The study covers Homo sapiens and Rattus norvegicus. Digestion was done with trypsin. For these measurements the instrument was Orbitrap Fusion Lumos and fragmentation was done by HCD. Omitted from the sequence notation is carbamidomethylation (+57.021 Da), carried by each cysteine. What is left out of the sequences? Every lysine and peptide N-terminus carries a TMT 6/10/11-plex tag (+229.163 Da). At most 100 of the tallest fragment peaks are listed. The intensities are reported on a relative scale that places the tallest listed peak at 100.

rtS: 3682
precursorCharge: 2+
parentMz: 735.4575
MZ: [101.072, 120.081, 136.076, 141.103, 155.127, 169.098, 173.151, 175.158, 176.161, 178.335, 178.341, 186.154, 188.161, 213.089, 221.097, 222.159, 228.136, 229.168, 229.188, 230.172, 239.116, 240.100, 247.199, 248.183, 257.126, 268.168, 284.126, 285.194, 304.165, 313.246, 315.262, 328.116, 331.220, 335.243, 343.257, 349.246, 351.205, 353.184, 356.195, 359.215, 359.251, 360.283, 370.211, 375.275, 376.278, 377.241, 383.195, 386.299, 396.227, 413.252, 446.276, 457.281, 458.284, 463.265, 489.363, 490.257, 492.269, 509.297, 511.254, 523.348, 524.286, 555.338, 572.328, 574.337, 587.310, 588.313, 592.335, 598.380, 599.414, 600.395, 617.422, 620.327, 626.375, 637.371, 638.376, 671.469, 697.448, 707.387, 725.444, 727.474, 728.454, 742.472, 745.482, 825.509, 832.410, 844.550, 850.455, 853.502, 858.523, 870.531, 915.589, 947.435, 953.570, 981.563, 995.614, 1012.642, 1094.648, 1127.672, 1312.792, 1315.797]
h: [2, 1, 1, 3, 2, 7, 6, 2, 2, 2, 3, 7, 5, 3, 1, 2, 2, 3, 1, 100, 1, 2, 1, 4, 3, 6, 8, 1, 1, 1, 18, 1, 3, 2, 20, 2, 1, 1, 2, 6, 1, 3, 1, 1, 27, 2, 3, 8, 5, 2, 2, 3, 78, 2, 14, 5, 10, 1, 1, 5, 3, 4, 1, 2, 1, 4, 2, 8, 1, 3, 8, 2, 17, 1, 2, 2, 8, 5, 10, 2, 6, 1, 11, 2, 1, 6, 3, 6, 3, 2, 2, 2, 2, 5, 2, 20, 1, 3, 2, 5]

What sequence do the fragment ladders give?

Precursor m/z 735.4575 at 2+ works out to 1468.900 Da neutral mass.

Starting from water plus a proton (19.018), the y series reads from the C-terminus:
y1 376.278: +357.260 = K(+229.16)
y2 489.363: +113.085 = L/I
y3 617.422: +128.059 = Q
y4 745.482: +128.060 = Q
y5 844.550: +99.068 = V
y6 915.589: +71.039 = A
y7 1012.642: +97.053 = P
y8 1127.672: +115.030 = D
Interval from the last y ion to the full peptide (MH+): 342.24 = L/I with the terminal +229.16

b series (read from the N-terminus; start 1.007, a proton):
b1 343.257: +342.250 = L/I with the terminal +229.16
b2 458.284: +115.027 = D
b3 555.338: +97.054 = P
b4 626.375: +71.037 = A
b5 725.444: +99.069 = V
b6 853.502: +128.058 = Q
b7 981.563: +128.061 = Q
b8 1094.648: +113.085 = L/I
The gap from the last b ion to the whole peptide (MH+, less water) is 357.25, which corresponds to K(+229.16)

Calculated mass 1468.902 Da; matched peptide LDPAVQQLK. Caveat: nothing in these steps tells L from I.

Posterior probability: 0.99
Fragment matches: 101.072 is Q immonium, 141.103 is internal-PA-CO, 169.098 is internal-PA, 213.089 is internal-DP, 228.136 is internal-VQ, 230.172 is intact tag, 257.126 is internal-QQ, 268.168 is internal-PAV, 284.126 is internal-DPA, 315.262 is a1, 343.257 is b1, 356.195 is internal-VQQ, 359.251 is y1-NH3, 370.211 is internal-QQL, 376.278 is y1, 383.195 is internal-DPAV, 396.227 is internal-PAVQ, 458.284 is b2, 489.363 is y2, 524.286 is internal-PAVQQ, 555.338 is b3, 598.380 is a4, 599.414 is y3-H2O, 600.395 is y3-NH3, 617.422 is y3, 626.375 is b4, 637.371 is internal-PAVQQL, 697.448 is a5, 725.444 is b5, 727.474 is y4-H2O, 728.454 is y4-NH3, 745.482 is y4, 825.509 is a6, 844.550 is y5, 853.502 is b6, 915.589 is y6, 953.570 is a7, 981.563 is b7, 995.614 is y7-NH3, 1012.642 is y7, 1094.648 is b8, 1127.672 is y8